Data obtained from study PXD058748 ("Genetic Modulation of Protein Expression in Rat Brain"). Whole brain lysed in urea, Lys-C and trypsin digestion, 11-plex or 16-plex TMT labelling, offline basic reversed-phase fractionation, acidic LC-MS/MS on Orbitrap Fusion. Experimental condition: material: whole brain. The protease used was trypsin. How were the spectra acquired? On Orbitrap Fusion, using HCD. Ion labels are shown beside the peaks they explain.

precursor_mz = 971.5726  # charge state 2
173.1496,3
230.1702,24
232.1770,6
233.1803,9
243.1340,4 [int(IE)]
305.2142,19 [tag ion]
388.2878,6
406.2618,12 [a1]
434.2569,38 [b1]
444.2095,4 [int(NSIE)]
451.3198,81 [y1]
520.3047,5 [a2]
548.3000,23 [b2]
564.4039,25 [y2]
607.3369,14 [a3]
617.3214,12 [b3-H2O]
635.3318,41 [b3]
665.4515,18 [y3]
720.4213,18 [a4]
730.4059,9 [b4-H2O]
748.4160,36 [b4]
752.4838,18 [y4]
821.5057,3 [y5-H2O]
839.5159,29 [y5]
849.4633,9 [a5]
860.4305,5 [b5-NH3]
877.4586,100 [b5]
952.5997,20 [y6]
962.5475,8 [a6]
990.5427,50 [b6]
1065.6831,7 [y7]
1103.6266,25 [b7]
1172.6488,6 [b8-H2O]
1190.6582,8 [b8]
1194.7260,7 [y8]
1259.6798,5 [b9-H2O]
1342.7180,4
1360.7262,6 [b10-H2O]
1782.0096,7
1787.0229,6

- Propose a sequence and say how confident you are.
  [+304.2071]-ENSIEILSSTIK[+304.2071] (secure, 99%)

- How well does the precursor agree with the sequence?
  Since the calculated m/z is 971.5713, the error works out to +1.4 ppm.

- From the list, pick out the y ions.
  y1, y2, y3, y4, y5, y6, y7 and y8.

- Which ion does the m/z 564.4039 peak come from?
  The signal at m/z 564.4039 corresponds to y2, namely the last 2 residues (IK), charge 1+.